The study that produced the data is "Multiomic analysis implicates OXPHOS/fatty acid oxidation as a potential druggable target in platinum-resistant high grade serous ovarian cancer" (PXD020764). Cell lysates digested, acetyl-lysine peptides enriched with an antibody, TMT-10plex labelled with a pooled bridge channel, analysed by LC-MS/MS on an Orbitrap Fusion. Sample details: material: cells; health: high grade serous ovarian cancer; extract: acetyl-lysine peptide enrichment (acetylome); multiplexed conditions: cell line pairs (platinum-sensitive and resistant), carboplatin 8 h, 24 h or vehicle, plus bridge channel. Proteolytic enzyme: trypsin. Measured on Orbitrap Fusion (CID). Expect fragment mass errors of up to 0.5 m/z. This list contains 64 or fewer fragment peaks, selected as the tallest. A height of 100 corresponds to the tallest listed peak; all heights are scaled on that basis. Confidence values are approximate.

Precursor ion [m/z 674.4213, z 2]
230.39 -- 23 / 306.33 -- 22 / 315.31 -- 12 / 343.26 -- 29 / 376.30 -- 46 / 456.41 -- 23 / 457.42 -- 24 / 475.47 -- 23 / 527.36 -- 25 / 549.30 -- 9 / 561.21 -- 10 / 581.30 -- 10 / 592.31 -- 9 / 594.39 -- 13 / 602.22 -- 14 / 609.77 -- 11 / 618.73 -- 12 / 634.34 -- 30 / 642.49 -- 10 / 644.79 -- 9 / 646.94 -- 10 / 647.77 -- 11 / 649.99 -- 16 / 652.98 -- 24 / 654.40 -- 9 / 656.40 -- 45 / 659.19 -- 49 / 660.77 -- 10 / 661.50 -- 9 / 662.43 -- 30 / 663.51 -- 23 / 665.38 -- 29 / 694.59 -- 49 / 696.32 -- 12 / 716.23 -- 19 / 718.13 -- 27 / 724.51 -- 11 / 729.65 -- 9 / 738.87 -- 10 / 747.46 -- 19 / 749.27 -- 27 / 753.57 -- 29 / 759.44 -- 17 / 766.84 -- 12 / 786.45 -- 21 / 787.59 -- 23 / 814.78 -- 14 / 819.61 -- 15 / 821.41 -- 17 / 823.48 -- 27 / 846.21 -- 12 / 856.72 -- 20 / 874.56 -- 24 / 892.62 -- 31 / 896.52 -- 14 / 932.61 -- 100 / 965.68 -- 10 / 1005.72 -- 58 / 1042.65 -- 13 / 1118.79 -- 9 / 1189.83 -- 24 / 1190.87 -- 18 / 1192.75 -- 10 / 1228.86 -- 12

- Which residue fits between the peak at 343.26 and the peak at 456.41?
  The difference is 113.15, which corresponds to leucine or isoleucine (L/I), residue mass 113.08.

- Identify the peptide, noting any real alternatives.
  [TMT6plex]-IIAFISWLR
Conf.: 99%

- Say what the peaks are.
  561.21 → y4
821.41 → y6
892.62 → y7
1005.72 → y8
343.26 → b1
456.41 → b2
527.36 → b3
787.59 → b5
656.40 → b4-H2O
1042.65 → b7-H2O
315.31 → a1
874.56 → b6 or y7-H2O
665.38 → precursor-H2O++

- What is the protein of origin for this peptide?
  Protein transport protein Sec24A (SEC24A, O95486), residues 1035 to 1043.

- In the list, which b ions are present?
  b1, b2, b3 and b5.